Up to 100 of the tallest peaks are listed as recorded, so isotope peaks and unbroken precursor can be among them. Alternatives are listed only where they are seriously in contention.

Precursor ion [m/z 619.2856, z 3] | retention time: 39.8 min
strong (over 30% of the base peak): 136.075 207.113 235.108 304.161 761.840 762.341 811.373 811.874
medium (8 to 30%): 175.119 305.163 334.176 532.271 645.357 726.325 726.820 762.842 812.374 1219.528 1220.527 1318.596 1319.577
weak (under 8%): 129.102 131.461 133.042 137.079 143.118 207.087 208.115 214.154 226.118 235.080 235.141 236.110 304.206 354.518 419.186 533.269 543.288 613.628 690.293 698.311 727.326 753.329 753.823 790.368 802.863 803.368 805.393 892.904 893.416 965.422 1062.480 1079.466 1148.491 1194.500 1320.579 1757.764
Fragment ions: immonium C(cam) 133.042 | immonium Y 136.075 | immonium Y 13C 137.079 | y1 175.119 | a2 207.113 | a2 13C 208.115 | b2 235.108 | b2 13C 236.110 | y2 304.161 | y2 13C 305.163 | b3 334.176 | y3 419.186 | y4 532.271 | y5 645.357 | y11^2 726.325 | y11^2 13C 726.820 | y11^2 13C2 727.326 | y12-NH3^2 753.329 | y12^2 761.840 | y12^2 13C 762.341 | y12^2 13C2 762.842 | y13-NH3^2 802.863 | y13-NH3^2 13C 803.368 | y6 805.393 | y13^2 811.373 | y13^2 13C 811.874 | y13^2 13C2 812.374 | y14^2 892.904 | y7 965.422 | y8 1079.466 | y9 1194.500
Best hit: AYVATRDNC[Carbamidomethyl]C[Carbamidomethyl]ILDER (prob. 0.99)
Mods: carbamidomethylation on C9 and carbamidomethylation on C10
Monoisotopic mass: 1854.8353 Da
Error: -0.2 ppm
Explained intensity: 85%
Bond coverage: 13 of 14
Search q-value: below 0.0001
Cleavage: one end was not made by the enzyme

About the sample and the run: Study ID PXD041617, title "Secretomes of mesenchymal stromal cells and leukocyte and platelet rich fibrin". Species sampled: Homo sapiens. Sample conditions: material: L-PRF conditioned medium; extract: conditioned medium, 3 kDa ultrafiltration. Digested with trypsin. Note that the data were acquired on LTQ Orbitrap Elite with HCD fragmentation.